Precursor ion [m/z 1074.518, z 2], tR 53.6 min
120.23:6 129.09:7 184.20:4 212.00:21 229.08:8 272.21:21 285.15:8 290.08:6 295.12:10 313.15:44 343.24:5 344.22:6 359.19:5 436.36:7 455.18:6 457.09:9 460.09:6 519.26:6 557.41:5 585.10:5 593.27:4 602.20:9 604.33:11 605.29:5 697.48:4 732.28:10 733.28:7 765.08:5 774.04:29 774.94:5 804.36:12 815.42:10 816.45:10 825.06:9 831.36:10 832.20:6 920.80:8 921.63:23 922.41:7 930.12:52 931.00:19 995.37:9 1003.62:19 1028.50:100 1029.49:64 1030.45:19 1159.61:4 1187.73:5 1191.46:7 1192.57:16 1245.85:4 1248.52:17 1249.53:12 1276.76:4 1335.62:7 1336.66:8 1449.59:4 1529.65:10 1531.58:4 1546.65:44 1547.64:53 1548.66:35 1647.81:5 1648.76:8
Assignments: 272.21 is y2 or b3-H2O; 290.08 is b3; 343.24 is y3; 359.19 is a4; 457.09 is y4; 585.10 is b6-NH3; 602.20 is b6; 604.33 is y5; 605.29 is y5 13C; 732.28 is y6; 774.04 is y14^2+; 815.42 is y15-H2O^2+; 920.80 is y17-H2O^2+; 930.12 is y17^2+; 1003.62 is y18^2+; 1028.50 is y9; 1029.49 is y9 13C; 1191.46 is y10; 1248.52 is y11; 1249.53 is y11 13C; 1335.62 is y12; 1449.59 is y13; 1529.65 is y14-NH3; 1546.65 is y14; 1647.81 is y15
Peptide matches:
1. AAFPNTPNSGYPQAQFNAPR | 99%
Chemical formula: C96H138N28O29; Bonds covered: 13 of 19

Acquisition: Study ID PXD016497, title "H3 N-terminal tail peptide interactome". Sample origin: Xenopus laevis. Sample conditions: material: egg extract; extract: biotinylated H3.3 N-terminal tail peptide pull-down, streptavidin beads. Digestion of the proteins employed trypsin. Fragmentation was carried out by HCD, with Orbitrap Fusion as the instrument. Fragment masses are of low resolution, good to about 0.5 m/z.